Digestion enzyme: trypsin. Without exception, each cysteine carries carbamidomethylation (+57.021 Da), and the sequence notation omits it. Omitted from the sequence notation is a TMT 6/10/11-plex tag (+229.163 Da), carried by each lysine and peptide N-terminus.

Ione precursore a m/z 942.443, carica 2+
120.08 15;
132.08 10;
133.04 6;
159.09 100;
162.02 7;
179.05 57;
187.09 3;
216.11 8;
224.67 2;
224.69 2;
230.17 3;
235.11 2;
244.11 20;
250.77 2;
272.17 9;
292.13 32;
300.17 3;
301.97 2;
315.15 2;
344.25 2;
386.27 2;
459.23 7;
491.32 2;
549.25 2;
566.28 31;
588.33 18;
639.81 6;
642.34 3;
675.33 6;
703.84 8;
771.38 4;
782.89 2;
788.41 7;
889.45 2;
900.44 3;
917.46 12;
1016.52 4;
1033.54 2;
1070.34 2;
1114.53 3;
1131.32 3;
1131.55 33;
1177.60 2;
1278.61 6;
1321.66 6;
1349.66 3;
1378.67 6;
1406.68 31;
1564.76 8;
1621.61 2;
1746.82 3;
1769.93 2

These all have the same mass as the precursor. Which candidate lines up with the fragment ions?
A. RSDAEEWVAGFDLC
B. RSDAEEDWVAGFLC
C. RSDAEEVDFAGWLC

The answer is RSDAEEVDFAGWLC, option C. The counts of b and y ions that match are 6 for A, 6 for B and 15 for C.

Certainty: secure
Fragment ions:
imm. F 120.08
imm. C(cam) 133.04
imm. W 159.09
y1 179.05
internal-GW-CO 216.11
whole tag 230.17
internal-GW 244.11
internal-WL-CO 272.17
y2 292.13
internal-WL 300.17
internal-AGW 315.15
b1 386.27
b8 2+ 566.28
b3 588.33
b9 2+ 639.81
b4-NH3 642.34
b10 2+ 675.33
b11 2+ 703.84
b5-NH3 771.38
b5 788.41
a6 889.45
b6-NH3 900.44
b6 917.46
b7 1016.52
b8-NH3 1114.53
b8 1131.55
b9 1278.61
a10 1321.66
b10 1349.66
a11 1378.67
b11 1406.68